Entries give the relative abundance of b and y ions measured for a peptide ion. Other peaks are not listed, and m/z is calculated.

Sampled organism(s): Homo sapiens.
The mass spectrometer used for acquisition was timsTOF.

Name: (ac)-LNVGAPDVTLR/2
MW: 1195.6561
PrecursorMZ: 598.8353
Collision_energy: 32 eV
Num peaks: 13
270.145 68 b2
369.213 63 b3
389.251 45 y3
426.235 43 b4
497.272 36 b5
594.325 71 b6
603.346 100 y5
700.399 35 y6
771.436 17 y7
808.420 40 b8
828.457 38 y8
927.526 33 y9
1041.569 63 y10

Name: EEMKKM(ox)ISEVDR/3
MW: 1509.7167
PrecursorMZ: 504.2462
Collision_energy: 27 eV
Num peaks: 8
390.133 35 b3
497.255 100 y8(2+)
561.303 61 y9(2+)
626.823 60 y10(2+)
691.344 46 y11(2+)
993.474 18 b8
993.503 25 y8
1121.598 20 y9

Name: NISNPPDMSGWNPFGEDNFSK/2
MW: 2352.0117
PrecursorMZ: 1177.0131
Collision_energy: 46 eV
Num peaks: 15
228.134 41 b2
429.209 62 b4
495.256 100 y4
526.262 81 b5
610.283 89 y5
738.342 32 b7
739.326 54 y6
796.347 85 y7
869.382 52 b8
956.414 33 b9
1040.468 62 y9
1154.511 41 y10
1199.515 34 b11
1340.591 58 y11
1557.679 38 b14

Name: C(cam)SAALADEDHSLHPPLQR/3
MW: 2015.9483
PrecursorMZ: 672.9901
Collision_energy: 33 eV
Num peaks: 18
390.144 33 b4
503.228 20 b5
513.314 16 y4
542.804 58 y9(2+)
579.230 32 b11(2+)
600.318 57 y10(2+)
610.367 40 y5
664.839 36 y11(2+)
689.292 30 b7
704.302 76 b13(2+)
722.352 51 y12(2+)
747.426 21 y6
757.871 46 y13(2+)
814.413 35 y14(2+)
849.932 62 y15(2+)
860.510 25 y7
885.450 100 y16(2+)
1514.735 39 y13

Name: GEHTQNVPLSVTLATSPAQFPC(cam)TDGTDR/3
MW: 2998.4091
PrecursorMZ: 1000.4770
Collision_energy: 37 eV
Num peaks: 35
448.215 30 y4
461.190 42 y8(2+)
532.262 36 b10(2+)
553.237 25 b5
563.242 21 y5
598.754 47 y10(2+)
632.320 32 b12(2+)
664.290 28 y6
667.279 26 b6
682.799 40 y12(2+)
688.862 33 b13(2+)
724.381 100 b14(2+)
726.315 37 y13(2+)
766.348 27 b7
774.904 12 b15(2+)
776.838 70 y14(2+)
818.420 66 b16(2+)
824.320 30 y7
902.465 39 b18(2+)
919.423 41 y17(2+)
921.373 26 y8
966.495 48 b19(2+)
1040.029 33 b20(2+)
1063.517 27 b10
1068.442 26 y9
1088.555 22 b21(2+)
1162.585 27 b11
1196.500 46 y10
1219.094 34 b23(2+)
1263.633 29 b12
1276.608 17 b24(2+)
1364.590 37 y12
1451.622 24 y13
1552.670 22 y14
1635.834 29 b16